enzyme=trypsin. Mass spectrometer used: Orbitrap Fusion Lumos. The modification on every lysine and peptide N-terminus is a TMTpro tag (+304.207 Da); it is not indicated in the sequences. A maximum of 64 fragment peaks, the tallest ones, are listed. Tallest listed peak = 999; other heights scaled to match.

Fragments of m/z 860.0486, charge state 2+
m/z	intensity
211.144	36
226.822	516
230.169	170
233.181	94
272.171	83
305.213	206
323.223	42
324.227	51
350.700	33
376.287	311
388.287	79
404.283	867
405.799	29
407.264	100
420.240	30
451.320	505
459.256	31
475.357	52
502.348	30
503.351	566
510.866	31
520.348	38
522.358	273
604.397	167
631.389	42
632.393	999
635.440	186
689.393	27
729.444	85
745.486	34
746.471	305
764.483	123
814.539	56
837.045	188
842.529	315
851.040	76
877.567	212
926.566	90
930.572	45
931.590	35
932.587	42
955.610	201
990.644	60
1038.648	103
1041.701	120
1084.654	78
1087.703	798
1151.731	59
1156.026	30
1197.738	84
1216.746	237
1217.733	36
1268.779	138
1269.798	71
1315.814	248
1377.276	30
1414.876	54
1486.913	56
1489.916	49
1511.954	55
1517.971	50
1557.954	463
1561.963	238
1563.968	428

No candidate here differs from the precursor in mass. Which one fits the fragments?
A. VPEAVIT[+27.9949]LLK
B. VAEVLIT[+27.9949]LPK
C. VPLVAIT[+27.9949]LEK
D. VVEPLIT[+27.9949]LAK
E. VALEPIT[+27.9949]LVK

D - VVEPLIT[+27.9949]LAK. The b and y ions that match come to 4 for A, 4 for B, 4 for C, 18 for D and 4 for E.

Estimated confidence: 0.90
Peak identities: PL internal = 211.144, cleaved tag = 305.213, PLI internal = 324.227, a1 = 376.287, b1 = 404.283, y1 = 451.320, a2 = 475.357, b2 = 503.351, y2 = 522.358, a3 = 604.397, b3 = 632.393, y3 = 635.440, b4 = 729.444, y4-18 = 746.471, y4 = 764.483, a5 = 814.539, b5 = 842.529, p-18(2+) = 851.040, y5 = 877.567, b6 = 955.610, y6 = 990.644, b7 = 1084.654, y7 = 1087.703, b8 = 1197.738, y8 = 1216.746, b9 = 1268.779, y9 = 1315.814